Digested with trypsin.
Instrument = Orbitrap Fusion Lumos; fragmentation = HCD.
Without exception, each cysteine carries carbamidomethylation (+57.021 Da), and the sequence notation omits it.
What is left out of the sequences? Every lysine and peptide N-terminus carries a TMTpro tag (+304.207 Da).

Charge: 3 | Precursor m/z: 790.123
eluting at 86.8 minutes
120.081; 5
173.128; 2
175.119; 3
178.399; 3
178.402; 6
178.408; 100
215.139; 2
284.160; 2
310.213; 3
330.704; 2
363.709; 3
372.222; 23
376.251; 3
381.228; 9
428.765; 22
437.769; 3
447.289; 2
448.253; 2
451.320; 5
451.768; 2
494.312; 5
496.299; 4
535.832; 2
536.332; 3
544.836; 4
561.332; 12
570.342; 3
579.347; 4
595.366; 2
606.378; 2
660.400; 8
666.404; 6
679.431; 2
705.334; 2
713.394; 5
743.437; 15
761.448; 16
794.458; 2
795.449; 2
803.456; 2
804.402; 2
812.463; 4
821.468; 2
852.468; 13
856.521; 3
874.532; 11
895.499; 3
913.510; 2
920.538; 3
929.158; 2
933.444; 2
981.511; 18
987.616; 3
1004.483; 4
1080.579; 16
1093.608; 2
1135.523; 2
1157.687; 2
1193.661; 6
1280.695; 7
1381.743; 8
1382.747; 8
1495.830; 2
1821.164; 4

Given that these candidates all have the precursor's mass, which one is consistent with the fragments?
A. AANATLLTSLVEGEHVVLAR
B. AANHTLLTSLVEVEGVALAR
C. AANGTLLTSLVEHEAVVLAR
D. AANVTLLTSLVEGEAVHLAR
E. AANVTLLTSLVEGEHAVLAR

D, namely AANVTLLTSLVEGEAVHLAR.

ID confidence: 99%
Fragment assignments: 175.119: y1, 496.299: y4, 595.366: y5, 666.404: y6, 795.449: y7, 852.468: y8, 981.511: y9, 1080.579: y10, 1193.661: y11, 1280.695: y12, 1381.743: y13, 376.251: b1, 447.289: b2, 561.332: b3, 660.400: b4, 761.448: b5, 874.532: b6, 987.616: b7, 743.437: b5-H2O, 856.521: b6-H2O, 1157.687: b9-H2O, 1382.747: y13+i